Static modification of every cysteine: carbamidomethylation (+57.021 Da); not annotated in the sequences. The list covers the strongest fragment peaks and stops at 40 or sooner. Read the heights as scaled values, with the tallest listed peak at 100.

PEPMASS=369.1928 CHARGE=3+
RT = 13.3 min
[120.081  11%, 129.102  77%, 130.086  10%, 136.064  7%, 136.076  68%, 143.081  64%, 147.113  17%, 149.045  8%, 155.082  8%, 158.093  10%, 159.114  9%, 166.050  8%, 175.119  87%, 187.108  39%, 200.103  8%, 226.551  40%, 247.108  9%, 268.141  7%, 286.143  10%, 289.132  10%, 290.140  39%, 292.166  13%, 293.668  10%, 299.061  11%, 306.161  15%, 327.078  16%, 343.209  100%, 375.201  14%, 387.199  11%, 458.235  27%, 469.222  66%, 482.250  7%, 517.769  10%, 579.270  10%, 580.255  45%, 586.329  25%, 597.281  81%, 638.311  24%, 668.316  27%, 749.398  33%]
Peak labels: 175.119 (y(1) +R), 343.209 (y(3) +PA), 458.235 (y(4) +D), 586.329 (y(5) +K), 293.668 (y(5)²⁺), 749.398 (y(6) +Y), 375.201 (y(6)²⁺), 482.250 (y(8)²⁺ +DV), 517.769 (y(9)²⁺ +A), 143.081 (b(2) +AA), 158.093 (y(1)-NH3), 292.166 (int YK), 136.076 (Imm-Y)
Peptide: AADVYKDPAR
Conf.: firm, 99%
Could also be: nothing close
Modified residues: none
Molecular formula: C48H76N14O16
Calculated mass: 1104.5564 Da
Error: +0.2 ppm
Share of listed intensity explained: 43%
Bonds covered: 7 of 9
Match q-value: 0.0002
Residues the ladder does not order: D3-V4, P8-A9

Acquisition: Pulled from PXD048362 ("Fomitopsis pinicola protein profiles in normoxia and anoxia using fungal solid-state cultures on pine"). Taxon: Fomitopsis pinicola. Digestion was done with trypsin. MS/MS acquired on Orbitrap Exploris 480.